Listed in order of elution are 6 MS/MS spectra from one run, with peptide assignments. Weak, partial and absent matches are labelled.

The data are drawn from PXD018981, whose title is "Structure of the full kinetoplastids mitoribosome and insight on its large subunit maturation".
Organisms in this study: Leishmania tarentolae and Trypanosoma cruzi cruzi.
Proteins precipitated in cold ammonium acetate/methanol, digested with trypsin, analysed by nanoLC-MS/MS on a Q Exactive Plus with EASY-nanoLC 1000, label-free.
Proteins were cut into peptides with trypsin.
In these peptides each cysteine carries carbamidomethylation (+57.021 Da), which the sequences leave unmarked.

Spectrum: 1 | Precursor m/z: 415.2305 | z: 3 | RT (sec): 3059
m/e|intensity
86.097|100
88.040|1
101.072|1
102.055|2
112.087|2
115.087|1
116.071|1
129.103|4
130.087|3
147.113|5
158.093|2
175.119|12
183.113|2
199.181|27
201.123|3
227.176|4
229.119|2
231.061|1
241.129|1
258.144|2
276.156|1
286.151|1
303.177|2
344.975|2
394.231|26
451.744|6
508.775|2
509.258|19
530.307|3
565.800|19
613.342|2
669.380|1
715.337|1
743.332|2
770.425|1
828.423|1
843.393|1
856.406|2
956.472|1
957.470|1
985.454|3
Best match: LLDDTRNIQR (high)
Modified residues: none
Elemental formula: C51H90N18O18
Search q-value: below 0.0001
Organism: Leishmania tarentolae
Residues the ladder does not order: T5-R6
Explained peaks: 86.097 (L/I immonium) | 88.040 (D immonium) | 101.072 (Q immonium) | 112.087 (R-NH3 immonium) | 158.093 (y1-NH3) | 175.119 (y1) | 199.181 (a2) | 201.123 (int LD-CO) | 227.176 (b2) | 229.119 (int LD) | 231.061 (int DD) | 286.151 (y2-NH3) | 303.177 (y2) | 394.231 (y6^2) | 451.744 (y7^2) | 509.258 (y8^2) | 530.307 (y4) | 565.800 (y9^2) | 669.380 (y5-NH3) | 770.425 (y6-NH3) | 828.423 (b7)

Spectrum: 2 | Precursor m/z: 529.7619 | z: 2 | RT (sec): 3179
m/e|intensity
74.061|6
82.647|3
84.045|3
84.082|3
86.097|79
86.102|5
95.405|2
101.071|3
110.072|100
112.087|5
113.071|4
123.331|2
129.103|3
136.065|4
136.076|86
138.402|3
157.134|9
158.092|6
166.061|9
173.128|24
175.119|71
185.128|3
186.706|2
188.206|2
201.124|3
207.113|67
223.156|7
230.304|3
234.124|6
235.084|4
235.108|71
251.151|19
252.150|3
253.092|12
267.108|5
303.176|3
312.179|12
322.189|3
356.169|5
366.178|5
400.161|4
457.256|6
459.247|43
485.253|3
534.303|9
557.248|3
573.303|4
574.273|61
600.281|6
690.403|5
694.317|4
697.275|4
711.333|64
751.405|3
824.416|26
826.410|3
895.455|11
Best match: YALHDFHR (high)
Modified residues: none
Elemental formula: C49H67N15O12
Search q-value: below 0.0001
Organism: Leishmania tarentolae
Residues the ladder does not order: none
Explained peaks: 86.097 (L/I immonium) | 110.072 (H immonium) | 112.087 (R-NH3 immonium) | 136.076 (Y immonium) | 157.134 (int AL-CO) | 158.092 (y1-NH3) | 175.119 (y1) | 185.128 (int AL) | 207.113 (a2) | 223.156 (int LH-CO) | 234.124 (b4-H2O^2) | 235.108 (b2) | 251.151 (int LH) | 253.092 (int HD) | 312.179 (y2) | 322.189 (int ALH) | 356.169 (y5^2) | 366.178 (int LHD) | 400.161 (int HDF) | 457.256 (a4) | 459.247 (y3) | 485.253 (b4) | 557.248 (y4-NH3) | 574.273 (y4) | 600.281 (b5) | 711.333 (y5) | 824.416 (y6) | 895.455 (y7)

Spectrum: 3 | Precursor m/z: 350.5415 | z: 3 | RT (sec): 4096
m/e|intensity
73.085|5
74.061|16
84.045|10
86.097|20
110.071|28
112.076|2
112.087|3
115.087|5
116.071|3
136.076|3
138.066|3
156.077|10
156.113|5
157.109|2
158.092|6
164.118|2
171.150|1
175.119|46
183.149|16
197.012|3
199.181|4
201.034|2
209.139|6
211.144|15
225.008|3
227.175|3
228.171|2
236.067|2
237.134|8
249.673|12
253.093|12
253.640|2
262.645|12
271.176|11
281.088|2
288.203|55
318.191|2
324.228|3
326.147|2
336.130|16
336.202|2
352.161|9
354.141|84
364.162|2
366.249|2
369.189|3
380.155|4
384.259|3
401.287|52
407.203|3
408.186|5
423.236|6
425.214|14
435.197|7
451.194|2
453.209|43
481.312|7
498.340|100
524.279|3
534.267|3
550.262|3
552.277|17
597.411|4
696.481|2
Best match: TDHVVPLLR (high)
Modified residues: none
Elemental formula: C47H80N14O13
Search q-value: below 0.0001
Organism: Leishmania tarentolae
Residues the ladder does not order: T1-H3
Explained peaks: 74.061 (a1) | 86.097 (L/I immonium) | 110.071 (H immonium) | 112.087 (R-NH3 immonium) | 157.109 (y1-H2O) | 158.092 (y1-NH3) | 175.119 (y1) | 183.149 (int PL-CO) | 199.181 (int LL-CO) | 209.139 (int HV-CO) | 211.144 (int PL) | 227.175 (int LL) | 237.134 (int HV) | 249.673 (y4^2) | 253.093 (int DH) | 271.176 (y2-NH3) | 288.203 (y2) | 324.228 (int PLL) | 326.147 (a3) | 336.130 (b3-H2O) | 336.202 (int HVV) | 352.161 (int DHV) | 354.141 (b3) | 384.259 (y3-NH3) | 401.287 (y3) | 425.214 (a4) | 435.197 (b4-H2O) | 453.209 (b4) | 481.312 (y4-NH3) | 498.340 (y4) | 524.279 (a5) | 534.267 (b5-H2O) | 552.277 (b5) | 597.411 (y5) | 696.481 (y6)

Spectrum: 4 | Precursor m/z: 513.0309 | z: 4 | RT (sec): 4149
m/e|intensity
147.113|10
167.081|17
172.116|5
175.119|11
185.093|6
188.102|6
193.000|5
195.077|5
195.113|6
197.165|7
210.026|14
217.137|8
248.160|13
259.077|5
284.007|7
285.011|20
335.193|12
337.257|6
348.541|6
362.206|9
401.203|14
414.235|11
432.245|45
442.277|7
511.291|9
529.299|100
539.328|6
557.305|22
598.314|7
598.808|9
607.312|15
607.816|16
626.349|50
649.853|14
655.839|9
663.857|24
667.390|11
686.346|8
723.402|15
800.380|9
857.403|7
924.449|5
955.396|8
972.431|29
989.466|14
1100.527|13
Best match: ARLTDENGDKILPPPPSTK (high)
Modified residues: none
Elemental formula: C89H149N25O30
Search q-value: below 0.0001
Organism: Leishmania tarentolae
Residues the ladder does not order: A1-T4
Explained peaks: 147.113 (y1) | 167.081 (int PS-H2O) | 185.093 (int PS) | 195.113 (int PP) | 248.160 (y2) | 335.193 (y3) | 362.206 (y7^2) | 414.235 (y4-H2O) | 432.245 (y4) | 442.277 (b4) | 511.291 (y5-H2O) | 529.299 (y5) | 557.305 (b5) | 598.314 (b11-H2O^2) | 607.312 (b11^2) | 607.816 (b11^2 13C) | 626.349 (y6) | 663.857 (b12^2) | 686.346 (b6) | 723.402 (y7) | 800.380 (b7) | 857.403 (b8) | 972.431 (b9) | 1100.527 (b10)

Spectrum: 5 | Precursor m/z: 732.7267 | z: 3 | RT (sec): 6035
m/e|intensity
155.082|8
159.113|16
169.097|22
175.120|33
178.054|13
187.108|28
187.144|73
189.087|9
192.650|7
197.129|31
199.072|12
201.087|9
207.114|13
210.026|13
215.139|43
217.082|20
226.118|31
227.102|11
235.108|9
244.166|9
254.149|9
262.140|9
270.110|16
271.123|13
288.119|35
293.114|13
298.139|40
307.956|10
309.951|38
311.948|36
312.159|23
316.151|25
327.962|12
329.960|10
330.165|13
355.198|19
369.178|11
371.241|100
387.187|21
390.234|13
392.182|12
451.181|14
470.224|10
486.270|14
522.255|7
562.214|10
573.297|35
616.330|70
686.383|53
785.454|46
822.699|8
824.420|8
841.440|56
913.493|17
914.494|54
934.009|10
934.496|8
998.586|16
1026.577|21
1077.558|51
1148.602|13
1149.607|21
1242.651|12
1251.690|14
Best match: ITDPGVIREFNLPQPEKDK (fairly high)
Modified residues: none
Elemental formula: C98H158N26O31
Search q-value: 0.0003
Organism: Leishmania tarentolae
Residues the ladder does not order: I1-T2, P4-N11, P13-Q14, P15-E16, D18-K19
Explained peaks: 187.108 (y3-NH3^2) | 187.144 (a2) | 197.129 (b2-H2O) | 215.139 (b2) | 254.149 (int PGV) | 262.140 (y2) | 270.110 (int DPG) | 312.159 (b3-H2O) | 330.165 (b3) | 355.198 (int PEK) | 369.178 (int DPGV) | 390.234 (y3) | 470.224 (int PEKD) | 616.330 (y5) | 824.420 (y7-NH3) | 841.440 (y7) | 934.009 (y16^2) | 1242.651 (b11)

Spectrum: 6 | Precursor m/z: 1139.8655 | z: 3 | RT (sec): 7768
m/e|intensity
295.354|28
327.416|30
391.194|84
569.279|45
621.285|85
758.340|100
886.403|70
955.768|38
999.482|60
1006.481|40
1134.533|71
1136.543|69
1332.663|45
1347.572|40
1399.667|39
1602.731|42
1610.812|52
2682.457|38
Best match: TLADYGIDEFTRIDAIEENDHLQHTESER (low)
Explained peaks: 391.194 (y3) | 621.285 (b6) | 758.340 (y6) | 886.403 (y7) | 999.482 (y8) | 1136.543 (y9)